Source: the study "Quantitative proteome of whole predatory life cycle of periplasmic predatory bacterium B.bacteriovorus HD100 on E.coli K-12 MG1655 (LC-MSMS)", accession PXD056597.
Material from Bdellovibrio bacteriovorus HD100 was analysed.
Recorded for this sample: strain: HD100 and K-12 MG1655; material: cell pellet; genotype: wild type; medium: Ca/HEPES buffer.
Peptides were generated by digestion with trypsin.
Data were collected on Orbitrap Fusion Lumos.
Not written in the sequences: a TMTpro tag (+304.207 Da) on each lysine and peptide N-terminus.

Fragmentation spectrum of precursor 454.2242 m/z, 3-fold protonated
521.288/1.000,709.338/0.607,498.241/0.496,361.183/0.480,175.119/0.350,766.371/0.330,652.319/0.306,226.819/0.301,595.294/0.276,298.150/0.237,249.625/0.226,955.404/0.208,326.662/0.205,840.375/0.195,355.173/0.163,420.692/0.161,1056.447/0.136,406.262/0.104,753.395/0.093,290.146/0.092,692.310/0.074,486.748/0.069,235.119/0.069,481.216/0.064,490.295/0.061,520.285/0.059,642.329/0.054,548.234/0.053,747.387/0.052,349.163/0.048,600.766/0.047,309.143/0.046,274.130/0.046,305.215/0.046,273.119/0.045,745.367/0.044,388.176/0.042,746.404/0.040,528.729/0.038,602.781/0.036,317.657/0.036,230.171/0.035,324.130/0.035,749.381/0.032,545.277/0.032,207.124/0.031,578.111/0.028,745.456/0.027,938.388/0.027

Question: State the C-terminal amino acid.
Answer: R = arginine.

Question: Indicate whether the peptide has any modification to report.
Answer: Nope.

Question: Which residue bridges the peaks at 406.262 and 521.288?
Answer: The peaks are 115.026 apart, matching aspartate (D) with residue mass 115.027.

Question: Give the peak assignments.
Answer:
  175.119 y1
  207.124 int. PH-28
  235.119 int. PH
  249.625 y4^2+
  273.119 y2-17
  290.146 y2
  298.150 y5^2+
  305.215 whole tag
  317.657 y6-18^2+
  324.130 int. HAD
  326.662 y6^2+
  349.163 int. GGPH
  355.173 y7^2+
  361.183 y3
  406.262 b1
  420.692 y8^2+
  481.216 y4-17
  498.241 y4
  521.288 b2
  595.294 y5
  692.310 y7-17
  766.371 b5
  840.375 y8
  955.404 y9

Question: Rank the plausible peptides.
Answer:
* TDMGGPHADR (prob. 0.99)

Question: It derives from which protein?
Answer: Short chain dehydrogenase (atsC, Q6MHI6), residues 194 to 203.

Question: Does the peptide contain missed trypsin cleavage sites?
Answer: Zero.